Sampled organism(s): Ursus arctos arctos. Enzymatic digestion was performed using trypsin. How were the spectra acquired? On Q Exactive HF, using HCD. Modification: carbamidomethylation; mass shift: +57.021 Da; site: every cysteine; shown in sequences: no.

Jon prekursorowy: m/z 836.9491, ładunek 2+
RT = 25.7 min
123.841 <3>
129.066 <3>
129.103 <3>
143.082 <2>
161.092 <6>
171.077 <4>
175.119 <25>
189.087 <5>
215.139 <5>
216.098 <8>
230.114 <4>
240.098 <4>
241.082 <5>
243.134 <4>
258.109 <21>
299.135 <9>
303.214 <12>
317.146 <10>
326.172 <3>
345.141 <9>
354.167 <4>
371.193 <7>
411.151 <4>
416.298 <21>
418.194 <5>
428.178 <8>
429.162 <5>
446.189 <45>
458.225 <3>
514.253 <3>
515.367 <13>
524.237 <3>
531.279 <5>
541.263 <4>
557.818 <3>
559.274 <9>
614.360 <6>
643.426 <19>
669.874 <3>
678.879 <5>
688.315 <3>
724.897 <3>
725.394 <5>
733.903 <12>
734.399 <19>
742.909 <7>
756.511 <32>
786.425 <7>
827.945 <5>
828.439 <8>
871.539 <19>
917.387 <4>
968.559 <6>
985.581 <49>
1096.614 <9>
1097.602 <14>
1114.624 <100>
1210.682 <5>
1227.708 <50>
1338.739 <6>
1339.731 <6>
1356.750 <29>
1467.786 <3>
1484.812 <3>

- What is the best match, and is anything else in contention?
  TSQEIENDIQVLKR
Confidence in the match: 0.99
Could also be: nothing close

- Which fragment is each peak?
  * 161.092 = a2
* 171.077 = b2-H2O
* 175.119 = y1
* 189.087 = b2
* 215.139 = internal EI-CO
* 216.098 = internal SQ
* 230.114 = internal QE-CO
* 240.098 = internal QE-H2O
* 243.134 = internal EI
* 258.109 = internal QE
* 299.135 = b3-H2O
* 303.214 = y2
* 317.146 = b3
* 345.141 = internal SQE
* 371.193 = internal QEI
* 416.298 = y3
* 418.194 = a4
* 428.178 = b4-H2O
* 429.162 = b4-NH3
* 446.189 = b4
* 458.225 = internal SQEI
* 515.367 = y4
* 531.279 = a5
* 541.263 = b5-H2O
* 557.818 = y9++
* 559.274 = b5
* 614.360 = y10++
* 643.426 = y5
* 669.874 = y11-H2O++
* 678.879 = y11++
* 688.315 = b6
* 733.903 = y12-H2O++
* 734.399 = y12-NH3++
* 742.909 = y12++
* 756.511 = y6
* 786.425 = y13++
* 827.945 = precursor-H2O++
* 828.439 = precursor-NH3++
* 871.539 = y7
* 917.387 = b8
* 968.559 = y8-NH3
* 985.581 = y8
* 1096.614 = y9-H2O
* 1097.602 = y9-NH3
* 1114.624 = y9
* 1210.682 = y10-NH3
* 1227.708 = y10
* 1338.739 = y11-H2O
* 1339.731 = y11-NH3
* 1356.750 = y11
* 1467.786 = y12-NH3
* 1484.812 = y12

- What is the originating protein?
  Apolipoprotein B (APOB, A0A452SJS0, Ursus americanus), residues 4181 to 4194 (not unique: other genes encoding it, 1).

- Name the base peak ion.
  Peak at m/z 1114.624, assigned y9: the last 9 residues (ENDIQVLKR), charge 1+.